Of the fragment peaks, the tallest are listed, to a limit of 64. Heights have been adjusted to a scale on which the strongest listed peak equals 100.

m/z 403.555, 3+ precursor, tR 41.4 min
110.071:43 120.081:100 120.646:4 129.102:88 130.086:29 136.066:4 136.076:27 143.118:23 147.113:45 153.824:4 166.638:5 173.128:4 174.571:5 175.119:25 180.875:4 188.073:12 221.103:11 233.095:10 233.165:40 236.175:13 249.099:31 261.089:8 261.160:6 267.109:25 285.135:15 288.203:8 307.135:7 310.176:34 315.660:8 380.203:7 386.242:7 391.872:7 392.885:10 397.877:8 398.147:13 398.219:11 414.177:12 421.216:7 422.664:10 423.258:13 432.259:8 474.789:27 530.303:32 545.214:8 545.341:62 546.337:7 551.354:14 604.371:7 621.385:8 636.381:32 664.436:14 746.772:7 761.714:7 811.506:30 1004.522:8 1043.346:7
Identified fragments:
* 147.113 = y1
* 310.176 = y2
* 423.258 = y3
* 551.354 = y4
* 664.436 = y5
* 811.506 = y6
* 474.789 = y7++
* 261.089 = b2
* 398.147 = b3
* 545.214 = b4
* 129.102 = y1-H2O
* 130.086 = y1-NH3
* 530.303 = y8-H2O++
* 233.095 = a2
* 397.877 = precursor-NH3+++
* 233.165 = int FI-CO
* 249.099 = int EH-H2O
* 261.160 = int FI
* 267.109 = int EH
* 285.135 = int HF
* 398.219 = int HFI
* 414.177 = int EHF
* 110.071 = imm H
* 120.081 = imm F
* 136.076 = imm Y
Suggested sequence: MEHFIKLYK, probability 99%
PTMs: none
Taxon: Homo sapiens
Measured neutral mass: 1207.643 Da
Order not fixed by the main ion series: M1-E2

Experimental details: The sample was sourced from Homo sapiens. Fragmented by HCD.